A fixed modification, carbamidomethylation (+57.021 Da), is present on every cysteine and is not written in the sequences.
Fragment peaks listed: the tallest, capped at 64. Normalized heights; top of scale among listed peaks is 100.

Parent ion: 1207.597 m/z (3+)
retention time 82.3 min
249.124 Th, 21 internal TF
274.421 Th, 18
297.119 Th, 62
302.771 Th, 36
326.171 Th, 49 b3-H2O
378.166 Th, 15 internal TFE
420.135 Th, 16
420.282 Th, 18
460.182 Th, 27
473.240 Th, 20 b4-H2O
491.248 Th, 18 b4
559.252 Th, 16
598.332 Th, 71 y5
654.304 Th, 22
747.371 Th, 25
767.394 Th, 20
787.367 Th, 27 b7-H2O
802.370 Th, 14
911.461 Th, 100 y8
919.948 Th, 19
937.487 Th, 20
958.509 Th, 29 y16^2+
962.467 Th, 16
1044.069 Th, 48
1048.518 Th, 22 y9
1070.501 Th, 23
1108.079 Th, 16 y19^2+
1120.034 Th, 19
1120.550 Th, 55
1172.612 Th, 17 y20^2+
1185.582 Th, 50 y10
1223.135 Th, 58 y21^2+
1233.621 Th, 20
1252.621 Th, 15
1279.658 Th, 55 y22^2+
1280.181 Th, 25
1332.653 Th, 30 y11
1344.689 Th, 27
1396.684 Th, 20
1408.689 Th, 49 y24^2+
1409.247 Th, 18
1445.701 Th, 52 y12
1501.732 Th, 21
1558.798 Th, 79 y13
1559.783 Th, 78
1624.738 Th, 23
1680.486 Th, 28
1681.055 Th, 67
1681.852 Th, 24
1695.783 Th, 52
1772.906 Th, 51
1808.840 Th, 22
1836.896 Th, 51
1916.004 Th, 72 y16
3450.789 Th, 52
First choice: EITFENAEELTEEGLPFLILFHHPTDHNSIK
Posterior probability: 0.90
Modified residues: none; Monoisotopic mass: 3619.7835 Da; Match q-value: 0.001; Protein match: Endoplasmic reticulum protein 44, isoform A (ERp44, Q95TL8)

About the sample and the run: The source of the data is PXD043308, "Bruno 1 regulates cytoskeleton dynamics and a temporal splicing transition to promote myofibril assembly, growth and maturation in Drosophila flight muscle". The sample was prepared from Drosophila melanogaster. Experimental condition: material: flight muscle. Proteolysis: trypsin. Instrument: Q Exactive HF (fragmentation by HCD).